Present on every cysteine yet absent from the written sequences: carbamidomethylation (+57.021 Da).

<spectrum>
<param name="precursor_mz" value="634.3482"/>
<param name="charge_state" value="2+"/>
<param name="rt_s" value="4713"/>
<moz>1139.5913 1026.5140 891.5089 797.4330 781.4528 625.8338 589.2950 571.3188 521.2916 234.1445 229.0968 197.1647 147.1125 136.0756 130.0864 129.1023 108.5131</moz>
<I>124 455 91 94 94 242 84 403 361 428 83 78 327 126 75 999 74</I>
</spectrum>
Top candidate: KIDNYLSSLSK, confident
Modifications: none
Formula: C56H94N14O19
Monoisotopic mass: 1266.6820 Da
Error: -0.1 ppm
Backbone bonds with an ion: 6 of 10
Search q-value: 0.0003
Source protein: Mce related protein (NAMH_0855, B9L9F0)
Neutral mass: 1266.682 Da
Order taken from the database: D3-N4, Y5-L6, S7-L9
Peak labels: y_1-H2O at 129.1023, y_1-NH3 at 130.0864, immonium Y at 136.0756, y_1 at 147.1125, y_2 at 234.1445, y_5 at 521.2916, prec-NH3++ at 625.8338, y_7 at 797.4330, y_9 at 1026.5140, y_10 at 1139.5913

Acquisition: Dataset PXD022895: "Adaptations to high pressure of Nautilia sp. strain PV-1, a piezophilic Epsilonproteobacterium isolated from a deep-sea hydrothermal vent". The material is from Nautilia sp. PV-1. Recorded for this sample: strain: PV-1; material: cells; genome: NZ_CP026530. Proteins were digested with trypsin. Run on Q Exactive HF.